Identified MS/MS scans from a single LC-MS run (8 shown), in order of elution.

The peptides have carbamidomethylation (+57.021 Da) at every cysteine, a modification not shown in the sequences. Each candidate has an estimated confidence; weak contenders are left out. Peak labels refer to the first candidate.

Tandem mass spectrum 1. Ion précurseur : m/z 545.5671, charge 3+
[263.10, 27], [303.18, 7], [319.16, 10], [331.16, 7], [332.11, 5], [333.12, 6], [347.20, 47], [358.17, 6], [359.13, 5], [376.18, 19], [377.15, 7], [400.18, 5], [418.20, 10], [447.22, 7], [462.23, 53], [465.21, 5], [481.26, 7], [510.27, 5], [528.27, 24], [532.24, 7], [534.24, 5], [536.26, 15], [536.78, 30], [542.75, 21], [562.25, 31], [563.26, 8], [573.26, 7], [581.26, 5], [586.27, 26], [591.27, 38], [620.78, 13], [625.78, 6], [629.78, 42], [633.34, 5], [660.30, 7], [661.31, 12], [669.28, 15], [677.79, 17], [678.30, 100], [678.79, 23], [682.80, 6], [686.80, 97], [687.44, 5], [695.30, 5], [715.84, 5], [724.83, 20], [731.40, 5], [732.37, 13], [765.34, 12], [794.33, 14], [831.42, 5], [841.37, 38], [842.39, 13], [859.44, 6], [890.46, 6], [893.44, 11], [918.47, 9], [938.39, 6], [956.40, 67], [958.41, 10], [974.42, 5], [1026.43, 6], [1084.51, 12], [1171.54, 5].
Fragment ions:
263.10: b2
331.16: int. SKD
332.11: int. SED
347.20: y3
377.15: b3
462.23: y4
534.24: y9-NH3²⁺
542.75: y9²⁺
573.26: y5-H2O
586.27: y10²⁺
591.27: y5
620.78: y11-H2O²⁺
629.78: y11²⁺
660.30: y6-H2O
677.79: y12-H2O²⁺
686.80: y12²⁺
794.33: b7
841.37: y7
938.39: y8-H2O
956.40: y8
Putative IDs:
#1 DFNSSKDYSEDTAR (confidence 99%)
From protein: ATP-dependent zinc metalloprotease FtsH (ftsH, Q1D491)

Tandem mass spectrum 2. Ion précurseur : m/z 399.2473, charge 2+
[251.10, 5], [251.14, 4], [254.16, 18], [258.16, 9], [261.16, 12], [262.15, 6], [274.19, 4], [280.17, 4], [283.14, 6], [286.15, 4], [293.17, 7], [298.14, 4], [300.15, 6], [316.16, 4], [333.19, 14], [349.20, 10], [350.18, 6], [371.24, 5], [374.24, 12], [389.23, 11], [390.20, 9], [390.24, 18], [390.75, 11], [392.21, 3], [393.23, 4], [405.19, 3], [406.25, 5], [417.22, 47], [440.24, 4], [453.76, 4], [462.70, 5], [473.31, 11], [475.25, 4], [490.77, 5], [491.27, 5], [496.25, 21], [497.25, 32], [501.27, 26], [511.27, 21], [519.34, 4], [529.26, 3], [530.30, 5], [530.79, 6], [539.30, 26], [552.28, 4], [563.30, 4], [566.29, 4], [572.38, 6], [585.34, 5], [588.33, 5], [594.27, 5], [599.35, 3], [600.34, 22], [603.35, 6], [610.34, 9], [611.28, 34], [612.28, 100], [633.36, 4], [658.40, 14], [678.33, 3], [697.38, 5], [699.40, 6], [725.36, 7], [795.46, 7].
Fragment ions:
261.16: y2
374.24: y3
390.24: prec-H2O²⁺
406.25: b4-H2O
473.31: y4
519.34: b5-H2O
572.38: y5
633.36: b6-H2O
Putative IDs:
#1 QPVVINK (confidence 90%)
Probably co-isolated: ALDYASR (2+, m/z 398.20): y2 262.15, b3 300.15, y3 333.19, y4 496.25, y5 611.28

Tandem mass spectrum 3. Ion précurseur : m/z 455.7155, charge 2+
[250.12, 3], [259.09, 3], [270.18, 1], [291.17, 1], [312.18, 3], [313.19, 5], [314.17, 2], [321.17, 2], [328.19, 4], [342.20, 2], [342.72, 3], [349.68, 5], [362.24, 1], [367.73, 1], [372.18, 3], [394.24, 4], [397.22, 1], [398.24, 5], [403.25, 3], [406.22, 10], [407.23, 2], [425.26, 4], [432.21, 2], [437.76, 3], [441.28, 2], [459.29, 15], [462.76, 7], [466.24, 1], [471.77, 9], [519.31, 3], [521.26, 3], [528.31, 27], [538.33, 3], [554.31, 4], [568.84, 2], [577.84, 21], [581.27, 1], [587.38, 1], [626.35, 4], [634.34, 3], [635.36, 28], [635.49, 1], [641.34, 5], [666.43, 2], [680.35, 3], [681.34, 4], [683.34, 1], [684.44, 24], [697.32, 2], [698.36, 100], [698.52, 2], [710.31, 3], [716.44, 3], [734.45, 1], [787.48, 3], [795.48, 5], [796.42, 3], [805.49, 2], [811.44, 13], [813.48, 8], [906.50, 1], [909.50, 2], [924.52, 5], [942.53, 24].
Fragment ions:
466.24: y3
581.27: y4
710.31: y5
Putative IDs:
#1 SLEDYQR (confidence 90%)
Probably co-isolated: VIGSELHR (2+, m/z 455.76): b3 270.18, y2 312.18, y3 425.26, y5 641.34, y6 698.36, y7 811.44

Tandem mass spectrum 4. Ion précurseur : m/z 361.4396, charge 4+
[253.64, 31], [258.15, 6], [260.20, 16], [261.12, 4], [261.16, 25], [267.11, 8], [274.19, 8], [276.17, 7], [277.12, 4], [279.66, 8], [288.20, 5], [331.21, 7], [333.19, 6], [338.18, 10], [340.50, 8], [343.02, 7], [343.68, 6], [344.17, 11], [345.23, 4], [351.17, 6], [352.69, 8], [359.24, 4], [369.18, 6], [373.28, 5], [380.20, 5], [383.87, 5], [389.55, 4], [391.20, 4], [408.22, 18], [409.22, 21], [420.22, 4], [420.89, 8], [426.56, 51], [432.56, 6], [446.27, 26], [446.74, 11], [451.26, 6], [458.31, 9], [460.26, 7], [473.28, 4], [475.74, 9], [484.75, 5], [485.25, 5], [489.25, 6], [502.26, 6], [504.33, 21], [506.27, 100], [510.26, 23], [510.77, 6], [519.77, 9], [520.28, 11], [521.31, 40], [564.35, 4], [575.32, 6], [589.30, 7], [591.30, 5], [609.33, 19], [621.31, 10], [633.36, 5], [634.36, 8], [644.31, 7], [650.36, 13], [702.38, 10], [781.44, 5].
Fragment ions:
253.64: y4²⁺
277.12: b2
389.55: y9³⁺
409.22: y3
432.56: y10³⁺
446.74: y7-NH3²⁺
460.26: int. KPYA
489.25: y4-NH3
506.27: y4
510.77: y8-H2O²⁺
519.77: y8²⁺
520.28: y8²⁺+i
575.32: y9-NH3²⁺
634.36: y5
644.31: b5-H2O
781.44: y6
Putative IDs:
#1 FEKEQFKPYAR (confidence 99%)
Probably co-isolated: LEHLEDAVR (3+, m/z 361.19): y2 274.19, y3 345.23, b3 380.20, y5 589.30, y6 702.38

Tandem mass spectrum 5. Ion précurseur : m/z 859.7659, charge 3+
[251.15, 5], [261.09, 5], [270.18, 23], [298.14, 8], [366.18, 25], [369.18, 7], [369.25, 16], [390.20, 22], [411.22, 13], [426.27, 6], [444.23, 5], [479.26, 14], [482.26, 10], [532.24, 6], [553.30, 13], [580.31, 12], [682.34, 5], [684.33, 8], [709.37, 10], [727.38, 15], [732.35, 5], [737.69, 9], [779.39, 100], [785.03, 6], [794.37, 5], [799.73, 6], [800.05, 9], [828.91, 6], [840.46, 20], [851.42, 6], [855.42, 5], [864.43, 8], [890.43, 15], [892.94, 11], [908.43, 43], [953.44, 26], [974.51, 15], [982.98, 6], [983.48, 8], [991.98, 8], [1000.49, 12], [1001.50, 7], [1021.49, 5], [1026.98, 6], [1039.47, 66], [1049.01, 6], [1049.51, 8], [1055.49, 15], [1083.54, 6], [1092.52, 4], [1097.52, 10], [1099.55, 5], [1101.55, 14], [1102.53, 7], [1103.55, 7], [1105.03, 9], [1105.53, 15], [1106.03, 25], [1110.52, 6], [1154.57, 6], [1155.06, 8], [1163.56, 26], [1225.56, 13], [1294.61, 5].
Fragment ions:
270.18: b3
369.25: b4
953.44: y18²⁺
974.51: y9
1026.98: y19²⁺
1055.49: y20²⁺
1103.55: y10
1105.03: y21²⁺
1105.53: y21²⁺+i
1106.03: y21²⁺+2i
1154.57: y22²⁺
Putative IDs:
#1 GLVVVGFPSNDFGGQEPGSSEEIKK (confidence 90%)
Probably co-isolated: VEHLTFICTPNKTDAGPTNNWMEPEAAYTK (4+, m/z 859.65): b3 366.18, y3 411.22, b4 479.26, y4 482.26, y5 553.30, b5 580.31, y6 682.34, b6 727.38, y7 779.39, b7 840.46, y8 908.43, b8 1000.49, y9 1039.47, b9 1101.55, y10 1225.56

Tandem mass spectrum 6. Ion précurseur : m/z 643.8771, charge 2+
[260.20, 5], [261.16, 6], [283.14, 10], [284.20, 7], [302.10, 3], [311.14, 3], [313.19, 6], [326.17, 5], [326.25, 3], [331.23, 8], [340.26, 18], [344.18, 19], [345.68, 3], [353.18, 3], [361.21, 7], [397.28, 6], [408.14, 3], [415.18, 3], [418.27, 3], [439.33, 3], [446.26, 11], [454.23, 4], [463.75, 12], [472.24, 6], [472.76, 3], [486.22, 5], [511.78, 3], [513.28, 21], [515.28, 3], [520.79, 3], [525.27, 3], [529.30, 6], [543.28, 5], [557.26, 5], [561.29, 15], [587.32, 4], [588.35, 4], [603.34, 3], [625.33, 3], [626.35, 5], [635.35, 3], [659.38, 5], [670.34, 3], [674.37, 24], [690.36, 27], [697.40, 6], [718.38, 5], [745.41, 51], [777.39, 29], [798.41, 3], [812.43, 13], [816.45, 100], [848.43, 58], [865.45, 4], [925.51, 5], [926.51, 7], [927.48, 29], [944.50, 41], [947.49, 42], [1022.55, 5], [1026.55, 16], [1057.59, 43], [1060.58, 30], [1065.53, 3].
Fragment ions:
284.20: int. IVA
326.25: int. IIV
340.26: b3
345.68: y6²⁺
397.28: int. IIVA
439.33: b4
690.36: y6
777.39: y7
848.43: y8
947.49: y9
1060.58: y10
Putative IDs:
#1 LIIVASPAAFER (confidence 90%)
Probably co-isolated: TELQAALDDALK (2+, m/z 644.34): y2 260.20, y3 331.23, b3 344.18, y4 446.26, b4 472.24, b5 543.28, y5 561.29, y6 674.37, y7 745.41, y8 816.45, y9 944.50, y10 1057.59

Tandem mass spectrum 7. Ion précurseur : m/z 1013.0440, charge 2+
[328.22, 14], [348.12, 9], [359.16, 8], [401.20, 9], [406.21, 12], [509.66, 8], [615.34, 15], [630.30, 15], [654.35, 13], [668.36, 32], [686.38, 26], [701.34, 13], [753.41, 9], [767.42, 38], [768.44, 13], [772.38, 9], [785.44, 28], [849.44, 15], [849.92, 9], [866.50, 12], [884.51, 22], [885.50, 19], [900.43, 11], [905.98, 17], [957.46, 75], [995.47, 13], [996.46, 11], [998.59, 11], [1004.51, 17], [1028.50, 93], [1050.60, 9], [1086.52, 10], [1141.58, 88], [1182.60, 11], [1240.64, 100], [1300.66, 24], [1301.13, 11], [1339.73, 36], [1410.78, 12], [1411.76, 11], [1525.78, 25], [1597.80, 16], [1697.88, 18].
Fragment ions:
328.22: b3
359.16: int. TADA
401.20: int. LTAD
406.21: y3
615.34: b6
630.30: y5
668.36: b7-H2O
686.38: b7
701.34: y6
767.42: b8-H2O
772.38: y7
785.44: b8
849.44: y17²⁺
866.50: b9-H2O
884.51: b9
900.43: y8
905.98: y18²⁺
957.46: y9
1028.50: y10
1141.58: y11
1240.64: y12
1339.73: y13
1525.78: y15
1697.88: y17
Putative IDs:
#1 TLLTADAVVIAGQAASHCVK (confidence 99%)

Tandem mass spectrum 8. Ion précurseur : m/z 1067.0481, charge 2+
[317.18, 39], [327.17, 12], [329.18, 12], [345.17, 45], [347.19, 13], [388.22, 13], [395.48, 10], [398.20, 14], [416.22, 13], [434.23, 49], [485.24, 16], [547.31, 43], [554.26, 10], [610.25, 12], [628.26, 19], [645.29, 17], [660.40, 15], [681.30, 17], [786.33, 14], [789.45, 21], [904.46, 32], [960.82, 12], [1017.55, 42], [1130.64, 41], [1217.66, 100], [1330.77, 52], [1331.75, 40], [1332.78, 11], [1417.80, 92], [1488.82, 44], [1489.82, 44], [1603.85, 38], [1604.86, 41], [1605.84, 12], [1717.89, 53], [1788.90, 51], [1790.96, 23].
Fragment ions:
317.18: a4
327.17: b4-H2O
329.18: y3-H2O
345.17: b4
347.19: y3
398.20: b5-H2O
416.22: b5
434.23: y4
547.31: y5
628.26: b7-NH3
645.29: b7
660.40: y6
786.33: b9-NH3
904.46: y8
1017.55: y9
1130.64: y10
1217.66: y11
1330.77: y12
1417.80: y13
1488.82: y14
1489.82: y14+i
1603.85: y15
1604.86: y15+i
1717.89: y16
1788.90: y17
Putative IDs:
#1 STGVANDASLSLLDEILSEAK (confidence 99%)

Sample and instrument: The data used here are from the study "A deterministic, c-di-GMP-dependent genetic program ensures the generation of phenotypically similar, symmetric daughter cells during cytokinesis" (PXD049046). Derived from Myxococcus xanthus. Conditions of this sample: material: cells; treatment: biotin 100 µM and cephalexin 35 µg/ml; time: 4 h; medium: 1% CTT liquid medium; extract: streptavidin enrichment of biotinylated proteins, on-bead tryptic digest. For digestion, trypsin was used. MS/MS on Orbitrap Exploris 480, fragmentation by HCD.